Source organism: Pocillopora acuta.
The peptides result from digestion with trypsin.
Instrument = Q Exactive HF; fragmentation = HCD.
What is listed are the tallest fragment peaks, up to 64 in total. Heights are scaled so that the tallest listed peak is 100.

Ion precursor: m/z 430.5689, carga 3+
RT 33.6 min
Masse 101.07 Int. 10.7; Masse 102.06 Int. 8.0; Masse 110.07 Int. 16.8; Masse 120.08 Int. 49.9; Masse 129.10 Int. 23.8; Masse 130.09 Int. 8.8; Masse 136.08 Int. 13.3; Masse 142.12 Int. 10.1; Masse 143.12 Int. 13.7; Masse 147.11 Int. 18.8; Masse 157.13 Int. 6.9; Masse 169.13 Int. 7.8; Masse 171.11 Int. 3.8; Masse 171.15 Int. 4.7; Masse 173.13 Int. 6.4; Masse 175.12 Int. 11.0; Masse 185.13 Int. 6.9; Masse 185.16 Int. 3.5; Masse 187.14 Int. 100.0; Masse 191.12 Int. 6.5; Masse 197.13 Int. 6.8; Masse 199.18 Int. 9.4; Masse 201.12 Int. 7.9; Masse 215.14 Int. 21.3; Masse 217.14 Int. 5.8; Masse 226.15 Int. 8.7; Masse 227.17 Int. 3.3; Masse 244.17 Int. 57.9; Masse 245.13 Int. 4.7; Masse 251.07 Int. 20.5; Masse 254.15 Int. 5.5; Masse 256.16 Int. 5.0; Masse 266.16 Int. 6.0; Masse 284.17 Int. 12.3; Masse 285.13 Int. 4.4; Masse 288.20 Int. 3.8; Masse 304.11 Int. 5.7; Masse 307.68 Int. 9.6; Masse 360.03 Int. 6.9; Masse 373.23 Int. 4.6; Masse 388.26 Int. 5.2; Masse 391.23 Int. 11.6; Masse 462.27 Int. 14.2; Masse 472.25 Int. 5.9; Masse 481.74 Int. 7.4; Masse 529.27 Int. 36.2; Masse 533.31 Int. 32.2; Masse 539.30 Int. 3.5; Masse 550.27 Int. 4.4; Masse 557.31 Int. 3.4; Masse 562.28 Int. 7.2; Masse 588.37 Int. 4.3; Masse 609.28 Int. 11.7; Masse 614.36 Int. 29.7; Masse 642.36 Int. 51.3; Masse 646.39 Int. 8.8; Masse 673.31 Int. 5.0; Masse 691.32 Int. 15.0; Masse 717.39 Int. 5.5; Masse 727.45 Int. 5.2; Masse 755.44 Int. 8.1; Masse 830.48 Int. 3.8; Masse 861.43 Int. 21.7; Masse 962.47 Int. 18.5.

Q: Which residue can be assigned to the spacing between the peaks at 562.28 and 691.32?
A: Observed difference: 129.04. Matching residue: glutamate (E). Residue mass: 129.04.

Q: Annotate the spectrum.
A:
147.11 y1
284.17 y2
562.28 y4
691.32 y5
861.43 y7
962.47 y8
481.74 y8^2
215.14 b2
129.10 y1-18
130.09 y1-17
266.16 y2-18
673.31 y5-18
197.13 b2-18
187.14 a2
143.12 int GI-28
171.11 int GI
199.18 int II-28
227.17 int II
285.13 int FH
102.06 imm E
110.07 imm H
120.08 imm F

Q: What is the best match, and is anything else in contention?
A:
1) TIITGIEMFHK	99%
Probably co-isolated: SRVEGLLAAFPK, 3+, precursor 429.92. Ions: y2 244.17, y3 391.23, y4 462.27, b4 472.25, b5 529.27, y5 533.31, b6 642.36, y6 646.39, b7 755.44